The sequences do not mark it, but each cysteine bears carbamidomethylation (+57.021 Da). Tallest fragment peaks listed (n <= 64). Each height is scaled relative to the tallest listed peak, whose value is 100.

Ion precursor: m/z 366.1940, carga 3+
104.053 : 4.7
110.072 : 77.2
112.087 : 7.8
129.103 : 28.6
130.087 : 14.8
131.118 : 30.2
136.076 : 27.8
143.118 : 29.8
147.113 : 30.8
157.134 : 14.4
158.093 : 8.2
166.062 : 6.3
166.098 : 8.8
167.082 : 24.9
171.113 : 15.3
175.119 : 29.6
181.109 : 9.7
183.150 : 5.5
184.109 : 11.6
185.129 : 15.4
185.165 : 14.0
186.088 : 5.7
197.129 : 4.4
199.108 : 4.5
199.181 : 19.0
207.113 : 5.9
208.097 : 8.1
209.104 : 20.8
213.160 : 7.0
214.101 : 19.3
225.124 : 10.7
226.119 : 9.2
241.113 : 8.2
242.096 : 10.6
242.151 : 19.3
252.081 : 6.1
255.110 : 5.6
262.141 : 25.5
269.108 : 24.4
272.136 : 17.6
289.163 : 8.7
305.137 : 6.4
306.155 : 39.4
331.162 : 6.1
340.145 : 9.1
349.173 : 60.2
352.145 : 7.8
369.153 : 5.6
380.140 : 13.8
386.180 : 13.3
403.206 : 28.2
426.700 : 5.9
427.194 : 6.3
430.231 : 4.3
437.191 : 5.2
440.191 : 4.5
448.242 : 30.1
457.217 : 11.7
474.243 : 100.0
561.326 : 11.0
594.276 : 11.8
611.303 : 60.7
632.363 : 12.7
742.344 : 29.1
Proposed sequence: ILQMHANNR (98%)
Modifications: none
Theoretical neutral mass: 1095.5607 Da
Bonds covered: 6 of 8
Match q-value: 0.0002
From protein: Elongation factor G (fusA, Q8R602)
Location: 357-365
Taxon: Fusobacterium nucleatum
Neutral mass: 1095.560 Da
Order not shown by the fragments: I1-Q3
Fragment matches:
* 175.119 = y1
* 289.163 = y2
* 403.206 = y3
* 474.243 = y4
* 611.303 = y5
* 306.155 = y5^2
* 742.344 = y6
* 158.093 = y1-NH3
* 272.136 = y2-NH3
* 386.180 = y3-NH3
* 457.217 = y4-NH3
* 594.276 = y5-NH3
* 427.194 = y7-NH3^2
* 199.181 = a2
* 181.109 = int. HA-CO
* 186.088 = int. AN
* 209.104 = int. HA
* 241.113 = int. MH-CO
* 242.151 = int. LQ
* 269.108 = int. MH
* 340.145 = int. MHA
* 437.191 = int. HANN
* 104.053 = imm(M)
* 110.072 = imm(H)
* 112.087 = imm(R-NH3)

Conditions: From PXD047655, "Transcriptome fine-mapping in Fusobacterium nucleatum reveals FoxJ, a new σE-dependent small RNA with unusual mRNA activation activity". Sample species: Fusobacterium nucleatum subsp. nucleatum ATCC 23726. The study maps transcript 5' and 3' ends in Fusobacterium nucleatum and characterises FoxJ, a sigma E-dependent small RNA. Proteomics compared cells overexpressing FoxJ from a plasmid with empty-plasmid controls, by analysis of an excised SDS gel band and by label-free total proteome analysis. Digestion of the proteins employed trypsin. Fragmentation: HCD; instrument: Orbitrap Fusion.